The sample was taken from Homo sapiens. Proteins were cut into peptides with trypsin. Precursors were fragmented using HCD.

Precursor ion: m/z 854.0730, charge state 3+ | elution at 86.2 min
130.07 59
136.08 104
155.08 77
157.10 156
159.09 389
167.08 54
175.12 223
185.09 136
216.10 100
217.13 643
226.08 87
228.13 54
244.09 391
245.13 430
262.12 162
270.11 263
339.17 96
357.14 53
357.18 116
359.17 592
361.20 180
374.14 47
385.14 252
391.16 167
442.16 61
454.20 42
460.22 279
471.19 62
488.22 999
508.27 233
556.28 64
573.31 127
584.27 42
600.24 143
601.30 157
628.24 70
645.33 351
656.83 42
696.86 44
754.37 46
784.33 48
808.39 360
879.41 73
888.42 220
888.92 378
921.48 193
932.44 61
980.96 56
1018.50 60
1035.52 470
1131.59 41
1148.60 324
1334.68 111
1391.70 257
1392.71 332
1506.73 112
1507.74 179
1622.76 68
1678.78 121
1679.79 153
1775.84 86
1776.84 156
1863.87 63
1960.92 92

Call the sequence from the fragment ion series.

The precursor ion at m/z 854.0730 carries charge 3+, so its neutral mass is 2559.197 Da.

The y ions, taken from the C-terminus, build up from water plus a proton (19.018):
y1 175.12: +156.10 = R
y2 361.20: +186.08 = W
y3 508.27: +147.07 = F
y4 645.33: +137.06 = H
y5 808.39: +163.06 = Y
y6 921.48: +113.09 = L/I
y7 1035.52: +114.04 = N
y8 1148.60: +113.08 = L/I
y9 1334.68: +186.08 = W
y10 1391.70: +57.02 = G
y11 1506.73: +115.03 = a gap consistent with D
y13 1678.78: +172.05 = maybe D + G; order not shown
y14 1775.84: +97.06 = P
Interval from the last y ion to the full peptide (MH+): 784.36 = residues left unassigned

In the b series, reading runs from the N-terminus and begins at a proton (1.007):
b2 245.13: +244.12 = maybe F + P, or L/I + M; order not shown
b3 359.17: +114.04 = N
b4 488.22: +129.05 = E
b5 601.30: +113.08 = L/I

b 601.30 plus y 1775.84 differs from the neutral mass plus two protons by 184.07 = maybe P + S; order not shown

Combined: <gap 244.12>NEL<gap 184.07>P<gap 172.05><gap 115.03>GWLNLYHFWR. These steps give only the mass of each gap. I and L are not distinguished.

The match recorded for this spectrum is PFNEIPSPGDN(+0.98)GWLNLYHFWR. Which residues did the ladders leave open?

The gap of 244.12 is PF, calculated 244.121.
The gap of 184.07 is PS, calculated 184.085.
The gap of 172.05 is GD, calculated 172.048.
The gap of 115.03 is N(+0.98), calculated 115.027.
Its calculated mass is 2559.197 Da, and the precursor gives 2559.197.

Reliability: firm, 99%
Fragment matches: b4 at 488.22, a2 at 217.13, b3 at 359.17, y7 at 1035.52, b2 at 245.13, internal-NE at 244.09, W immonium at 159.09, y14^2 M+1 at 888.92, y5 at 808.39, y4 at 645.33, y10 M+1 at 1392.71, y8 at 1148.60, a4 at 460.22, internal-PGD at 270.11, y10 at 1391.70, internal-PGDN(+0.98) at 385.14, y3 at 508.27, y1 at 175.12, y14^2 at 888.42, y6 at 921.48, y2 at 361.20, y11 M+1 at 1507.74, internal-FNE at 391.16, internal-FN at 262.12, b5 at 601.30, internal-PS-CO at 157.10, y14 M+1 at 1776.84, y13 M+1 at 1679.79, internal-PS at 185.09, a5 at 573.31, y13 at 1678.78, internal-NEI at 357.18, y11 at 1506.73, y9 at 1334.68, Y immonium at 136.08, internal-NE-CO at 216.10, internal-PSPG at 339.17, internal-NE-H2O at 226.08, y14 at 1775.84, internal-PG at 155.08, y14-H2O^2 at 879.41, internal-PGDN(+0.98)GW at 628.24, b4-NH3 at 471.19, internal-PGDN(+0.98)G at 442.16, y7-NH3 at 1018.50, internal-LN at 228.13, internal-PS-H2O at 167.08, internal-SPGD at 357.14, internal-PSPGD at 454.20, b5-NH3 at 584.27, y8-NH3 at 1131.59